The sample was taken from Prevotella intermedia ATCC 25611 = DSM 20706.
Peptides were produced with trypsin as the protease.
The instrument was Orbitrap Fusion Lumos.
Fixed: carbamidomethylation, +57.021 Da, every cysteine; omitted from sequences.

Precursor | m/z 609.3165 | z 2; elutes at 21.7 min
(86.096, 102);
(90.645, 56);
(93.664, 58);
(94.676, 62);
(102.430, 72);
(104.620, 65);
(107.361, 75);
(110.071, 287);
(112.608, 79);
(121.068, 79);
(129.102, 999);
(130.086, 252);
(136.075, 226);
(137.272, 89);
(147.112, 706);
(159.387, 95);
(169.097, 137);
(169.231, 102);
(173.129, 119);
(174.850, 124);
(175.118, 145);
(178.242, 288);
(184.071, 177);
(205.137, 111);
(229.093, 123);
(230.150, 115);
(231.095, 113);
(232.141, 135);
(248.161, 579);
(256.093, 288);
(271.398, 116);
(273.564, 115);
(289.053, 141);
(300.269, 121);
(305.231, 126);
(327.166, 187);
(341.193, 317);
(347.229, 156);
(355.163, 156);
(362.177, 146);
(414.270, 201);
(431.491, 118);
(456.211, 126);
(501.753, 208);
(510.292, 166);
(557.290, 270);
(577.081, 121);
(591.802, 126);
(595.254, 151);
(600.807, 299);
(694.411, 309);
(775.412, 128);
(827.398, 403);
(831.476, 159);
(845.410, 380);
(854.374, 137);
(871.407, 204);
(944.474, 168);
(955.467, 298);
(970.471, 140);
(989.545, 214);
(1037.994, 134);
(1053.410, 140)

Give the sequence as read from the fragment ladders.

At charge 2+, a precursor m/z of 609.3165 gives a neutral mass of 1216.618 Da.

y ions read from the C-terminal end; the starting point is water plus a proton (19.018):
y1 147.112: +128.094 = K
y2 248.161: +101.049 = T
y3 347.229: +99.068 = V
y4 510.292: +163.063 = Y
y6 694.411: +184.119 = a gap (could be A + L/I, in either order)
y7 831.476: +137.065 = H
y9 989.545: +158.069 = a gap (could be A + S, or G + T, in either order)
From the last y ion to the whole peptide (MH+): 228.08 = a gap (could be M + P, or N + N, in either order)

In the b series, reading runs from the N-terminus and begins at a proton (1.007):
b2 229.093: +228.086 = a gap (could be M + P, or N + N, in either order)
b(n) 595.254: +366.161 = a stretch of undetermined residues
b(n) 871.407: +276.153 = a gap (could be L/I + Y, in either order)
b(n) 970.471: +99.064 = V
(MH+ - H2O) less the final b ion: 229.14 = a gap (could be K + T, in either order)

Between the cleavages of b 595.254 and y 694.411, by the precursor mass: 71.03 = A
Between the cleavages of b 595.254 and y 510.292, by the precursor mass: 113.09 = L/I

These steps get as far as <gap 228.086><gap 158.069>HALYVTK, leaving the gaps open. Each L may be isoleucine.

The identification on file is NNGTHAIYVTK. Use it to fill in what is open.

- NN: calculated 228.086, observed 228.086
- GT: calculated 158.069, observed 158.069
Calculated mass 1216.620 Da; observed 1216.618 Da.

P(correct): 99%
Matched peaks:
86.096 → Imm-L/I
110.071 → Imm-H
129.102 → y_1-H2O
130.086 → y_1-NH3
136.075 → Imm-Y
147.112 → y_1
229.093 → b_2
230.150 → y_2-H2O
248.161 → y_2
347.229 → y_3
510.292 → y_4
595.254 → b_6
600.807 → precursor-NH3^2
694.411 → y_6
831.476 → y_7
854.374 → b_8-NH3
871.407 → b_8
970.471 → b_9
989.545 → y_9